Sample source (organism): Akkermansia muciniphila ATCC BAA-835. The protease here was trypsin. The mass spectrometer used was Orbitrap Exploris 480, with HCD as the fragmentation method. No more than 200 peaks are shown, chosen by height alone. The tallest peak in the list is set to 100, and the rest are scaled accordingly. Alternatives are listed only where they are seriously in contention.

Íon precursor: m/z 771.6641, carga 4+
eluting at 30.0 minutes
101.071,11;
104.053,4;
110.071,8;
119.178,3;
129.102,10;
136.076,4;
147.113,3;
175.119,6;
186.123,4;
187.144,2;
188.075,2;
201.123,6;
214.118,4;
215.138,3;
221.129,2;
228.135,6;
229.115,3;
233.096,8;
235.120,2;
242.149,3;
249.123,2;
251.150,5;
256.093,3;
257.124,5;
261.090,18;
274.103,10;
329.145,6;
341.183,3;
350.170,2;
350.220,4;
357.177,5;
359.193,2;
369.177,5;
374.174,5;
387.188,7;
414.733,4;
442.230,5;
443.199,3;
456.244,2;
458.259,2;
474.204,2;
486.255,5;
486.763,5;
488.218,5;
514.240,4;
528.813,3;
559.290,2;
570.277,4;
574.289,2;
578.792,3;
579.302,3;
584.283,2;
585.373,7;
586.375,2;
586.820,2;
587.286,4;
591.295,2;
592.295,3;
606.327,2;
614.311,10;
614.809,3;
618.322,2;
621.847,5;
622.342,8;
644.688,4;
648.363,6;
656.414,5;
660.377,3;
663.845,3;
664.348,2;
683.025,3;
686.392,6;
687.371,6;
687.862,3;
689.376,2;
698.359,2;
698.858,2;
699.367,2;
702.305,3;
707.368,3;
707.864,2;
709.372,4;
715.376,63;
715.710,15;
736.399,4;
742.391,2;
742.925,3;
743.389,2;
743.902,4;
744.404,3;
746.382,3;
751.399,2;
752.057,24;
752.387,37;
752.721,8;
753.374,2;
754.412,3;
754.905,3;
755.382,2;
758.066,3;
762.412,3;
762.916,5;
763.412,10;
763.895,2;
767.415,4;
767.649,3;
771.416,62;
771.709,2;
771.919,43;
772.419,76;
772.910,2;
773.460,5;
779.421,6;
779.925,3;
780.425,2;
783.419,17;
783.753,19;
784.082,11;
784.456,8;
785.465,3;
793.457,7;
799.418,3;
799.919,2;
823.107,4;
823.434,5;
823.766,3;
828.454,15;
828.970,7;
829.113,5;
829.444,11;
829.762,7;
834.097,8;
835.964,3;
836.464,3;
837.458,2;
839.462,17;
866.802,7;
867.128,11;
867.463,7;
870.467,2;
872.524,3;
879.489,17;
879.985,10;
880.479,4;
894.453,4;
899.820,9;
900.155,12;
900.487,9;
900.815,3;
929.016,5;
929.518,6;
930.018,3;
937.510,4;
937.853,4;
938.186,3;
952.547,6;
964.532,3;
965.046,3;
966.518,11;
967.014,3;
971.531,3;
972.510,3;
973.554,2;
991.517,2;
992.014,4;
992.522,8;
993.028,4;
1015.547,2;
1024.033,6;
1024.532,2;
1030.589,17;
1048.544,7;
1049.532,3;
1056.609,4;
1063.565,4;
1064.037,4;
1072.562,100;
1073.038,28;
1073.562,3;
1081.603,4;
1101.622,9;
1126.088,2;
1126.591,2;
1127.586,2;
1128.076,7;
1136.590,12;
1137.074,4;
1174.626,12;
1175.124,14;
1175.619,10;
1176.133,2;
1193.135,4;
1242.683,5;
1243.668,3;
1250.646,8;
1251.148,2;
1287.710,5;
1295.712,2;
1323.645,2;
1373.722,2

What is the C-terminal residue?
Arginine (R).

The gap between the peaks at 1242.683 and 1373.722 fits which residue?
A residue mass of 131.040, that of methionine (M), matches the observed gap of 131.039.

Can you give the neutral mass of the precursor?
3082.627 Da, from (m/z − 1.00728) × 4.

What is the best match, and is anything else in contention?
GDTLVIHPGEHAVSLALMGEGSKQAPVTIR
Match confidence: near certain

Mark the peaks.
m/z 101.071: imm. Q
m/z 104.053: imm. M
m/z 110.071: imm. H
m/z 175.119: y1
m/z 186.123: y3-18(2+)
m/z 256.093: b3-18
m/z 274.103: b3
m/z 350.220: int(VIH)
m/z 359.193: a4
m/z 369.177: b4-18
m/z 387.188: b4
m/z 458.259: a5
m/z 486.255: b5
m/z 528.813: y10(2+)
m/z 578.792: b11(2+)
m/z 585.373: y5
m/z 586.375: y5 iso1
m/z 614.311: b12(2+)
m/z 614.809: b12(2+) iso1
m/z 621.847: y12(2+)
m/z 656.414: y6
m/z 663.845: b13(2+)
m/z 664.348: b13(2+) iso1
m/z 687.371: y13(2+)
m/z 698.359: b14-18(2+)
m/z 698.858: b14-18(2+) iso1
m/z 707.368: b14(2+)
m/z 707.864: b14(2+) iso1
m/z 736.399: b7
m/z 743.902: y14(2+)
m/z 744.404: y14(2+) iso1
m/z 763.895: b15(2+)
m/z 767.415: precursor-17(4+)
m/z 779.421: y15(2+)
m/z 779.925: y15(2+) iso1
m/z 780.425: y15(2+) iso2
m/z 783.419: y23(3+)
m/z 783.753: y23(3+) iso1
m/z 784.082: y23(3+) iso2
m/z 784.456: y7
m/z 785.465: y7 iso1
m/z 799.418: b16(2+)
m/z 799.919: b16(2+) iso1
m/z 829.113: y24(3+)
m/z 829.444: y24(3+) iso1
m/z 835.964: y16(2+)
m/z 836.464: y16(2+) iso1
m/z 866.802: y25(3+)
m/z 870.467: y17-18(2+)
m/z 879.489: y17(2+)
m/z 879.985: y17(2+) iso1
m/z 899.820: y26(3+)
m/z 900.155: y26(3+) iso1
m/z 900.487: y26(3+) iso2
m/z 900.815: y26(3+) iso3
m/z 929.016: y18(2+)
m/z 929.518: y18(2+) iso1
m/z 930.018: y18(2+) iso2
m/z 937.510: y27(3+)
m/z 937.853: y27(3+) iso1
m/z 938.186: y27(3+) iso2
m/z 964.532: y19(2+)
m/z 1056.609: y10
m/z 1126.088: y22(2+)
m/z 1126.591: y22(2+) iso1
m/z 1174.626: y23(2+)
m/z 1175.124: y23(2+) iso1
m/z 1175.619: y23(2+) iso2
m/z 1242.683: y12
m/z 1373.722: y13
Probable second peptide in the scan: TFTLELPKPPSGEK (2+, m/z 772.42): y1 147.113, b2 249.123, b3 350.170, b5 592.295, y8 839.462, y9 952.547